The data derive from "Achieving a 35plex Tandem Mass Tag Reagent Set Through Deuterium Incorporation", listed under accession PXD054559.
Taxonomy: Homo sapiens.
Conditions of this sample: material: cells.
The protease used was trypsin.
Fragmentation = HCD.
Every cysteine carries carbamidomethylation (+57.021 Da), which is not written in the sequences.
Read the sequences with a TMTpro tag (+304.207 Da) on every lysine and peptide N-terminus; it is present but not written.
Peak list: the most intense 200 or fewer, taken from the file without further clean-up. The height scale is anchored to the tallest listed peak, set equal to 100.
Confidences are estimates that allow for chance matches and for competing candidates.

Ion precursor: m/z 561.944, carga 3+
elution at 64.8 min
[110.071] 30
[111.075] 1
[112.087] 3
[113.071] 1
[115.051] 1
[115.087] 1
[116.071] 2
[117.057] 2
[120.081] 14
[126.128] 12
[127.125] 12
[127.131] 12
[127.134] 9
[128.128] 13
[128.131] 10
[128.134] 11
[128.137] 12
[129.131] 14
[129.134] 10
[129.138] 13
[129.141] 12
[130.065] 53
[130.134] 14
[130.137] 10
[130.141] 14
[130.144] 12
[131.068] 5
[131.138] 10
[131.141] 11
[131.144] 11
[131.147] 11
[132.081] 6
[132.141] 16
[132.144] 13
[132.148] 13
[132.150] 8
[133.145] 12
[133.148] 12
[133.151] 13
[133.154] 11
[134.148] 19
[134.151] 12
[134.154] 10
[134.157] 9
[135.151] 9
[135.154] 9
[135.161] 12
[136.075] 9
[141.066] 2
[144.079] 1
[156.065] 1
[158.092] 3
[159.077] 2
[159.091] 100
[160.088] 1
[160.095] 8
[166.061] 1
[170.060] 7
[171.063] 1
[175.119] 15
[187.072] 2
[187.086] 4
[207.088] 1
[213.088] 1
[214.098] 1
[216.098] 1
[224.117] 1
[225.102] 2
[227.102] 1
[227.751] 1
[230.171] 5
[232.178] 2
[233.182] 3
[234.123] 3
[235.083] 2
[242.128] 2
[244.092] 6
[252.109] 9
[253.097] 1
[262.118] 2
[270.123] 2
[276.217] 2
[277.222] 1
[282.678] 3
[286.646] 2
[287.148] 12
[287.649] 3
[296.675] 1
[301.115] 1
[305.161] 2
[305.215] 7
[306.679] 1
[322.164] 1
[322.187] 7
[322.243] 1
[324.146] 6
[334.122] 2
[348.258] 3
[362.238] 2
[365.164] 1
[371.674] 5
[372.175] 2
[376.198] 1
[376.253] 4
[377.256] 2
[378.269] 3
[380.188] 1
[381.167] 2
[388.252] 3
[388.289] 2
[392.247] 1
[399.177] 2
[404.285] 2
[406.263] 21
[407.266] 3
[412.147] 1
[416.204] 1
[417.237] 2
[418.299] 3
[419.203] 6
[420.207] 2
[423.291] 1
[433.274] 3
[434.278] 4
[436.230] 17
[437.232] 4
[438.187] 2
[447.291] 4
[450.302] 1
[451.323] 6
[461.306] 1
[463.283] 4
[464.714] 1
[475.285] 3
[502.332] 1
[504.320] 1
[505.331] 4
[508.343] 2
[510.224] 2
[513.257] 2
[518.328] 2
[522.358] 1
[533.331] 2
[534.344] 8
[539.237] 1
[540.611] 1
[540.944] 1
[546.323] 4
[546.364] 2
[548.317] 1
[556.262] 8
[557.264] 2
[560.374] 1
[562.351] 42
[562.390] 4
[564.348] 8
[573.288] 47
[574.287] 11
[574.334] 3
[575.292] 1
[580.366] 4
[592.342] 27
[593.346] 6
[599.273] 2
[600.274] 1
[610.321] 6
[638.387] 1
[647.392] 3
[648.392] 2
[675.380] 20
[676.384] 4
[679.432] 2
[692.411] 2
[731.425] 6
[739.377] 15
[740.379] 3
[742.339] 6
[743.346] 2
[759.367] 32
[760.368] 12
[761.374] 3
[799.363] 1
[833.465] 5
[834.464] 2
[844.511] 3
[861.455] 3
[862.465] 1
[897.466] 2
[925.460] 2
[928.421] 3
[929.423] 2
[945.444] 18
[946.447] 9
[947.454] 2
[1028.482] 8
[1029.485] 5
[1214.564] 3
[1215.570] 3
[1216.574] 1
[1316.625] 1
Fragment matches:
175.119: y1
322.187: y2
436.230: y3
573.288: y4
287.148: y4^2
759.367: y5
380.188: y5^2
945.444: y6
406.263: b1
592.342: b2
739.377: b3
925.460: b4
158.092: y1-NH3
305.161: y2-NH3
419.203: y3-NH3
742.339: y5-NH3
371.674: y5-NH3^2
928.421: y6-NH3
464.714: y6-NH3^2
1028.482: y7-CH4SO
1214.564: y8-CH4SO
574.334: b2-H2O
675.380: b3-CH4SO
861.455: b4-CH4SO
378.269: a1
564.348: a2
897.466: a4
540.611: precursor-CH4SO^3
556.262: precursor-NH3^3
234.123: int NF-CO
252.109: int HN
262.118: int NF
324.146: int WH
334.122: int WM[Oxidation]
399.177: int HNF
438.187: int WHN
510.224: int WWH
110.071: immonium H
112.087: immonium R-NH3
120.081: immonium F
159.091: immonium W
305.215: tag ion
126.128: tag reporter
127.125: tag reporter
127.131: tag reporter
127.134: tag reporter
128.128: tag reporter
128.131: tag reporter
128.134: tag reporter
128.137: tag reporter
129.131: tag reporter
129.134: tag reporter
129.138: tag reporter
129.141: tag reporter
130.134: tag reporter
130.137: tag reporter
130.141: tag reporter
130.144: tag reporter
131.138: tag reporter
131.141: tag reporter
131.144: tag reporter
131.147: tag reporter
132.141: tag reporter
132.144: tag reporter
132.148: tag reporter
132.150: tag reporter
133.145: tag reporter
133.148: tag reporter
133.151: tag reporter
133.154: tag reporter
134.148: tag reporter
134.151: tag reporter
134.154: tag reporter
134.157: tag reporter
135.151: tag reporter
135.154: tag reporter
135.161: tag reporter
111.075: immonium H isotope
160.095: immonium W isotope
287.649: y4^2 isotope
372.175: y5-NH3^2 isotope
407.266: b1 isotope
420.207: y3-NH3 isotope
437.232: y3 isotope
540.944: precursor-CH4SO^3 isotope
574.287: y4 isotope
575.292: y4 2nd isotope
593.346: b2 isotope
676.384: b3-CH4SO isotope
740.379: b3 isotope
743.346: y5-NH3 isotope
760.368: y5 isotope
761.374: y5 2nd isotope
862.465: b4-CH4SO isotope
929.423: y6-NH3 isotope
946.447: y6 isotope
947.454: y6 2nd isotope
1029.485: y7-CH4SO isotope
1215.570: y8-CH4SO isotope
1216.574: y8-CH4SO 2nd isotope
Sequence: TWM[Oxidation]WWHNFR
Estimated confidence: 99%
Mods: oxidation on M3 | Calculated monoisotopic mass: 1682.8101 Da | Explained intensity: 75% | Cleavages seen: 8 of 8 | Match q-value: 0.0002 | Species: Homo sapiens | Order taken from the database: none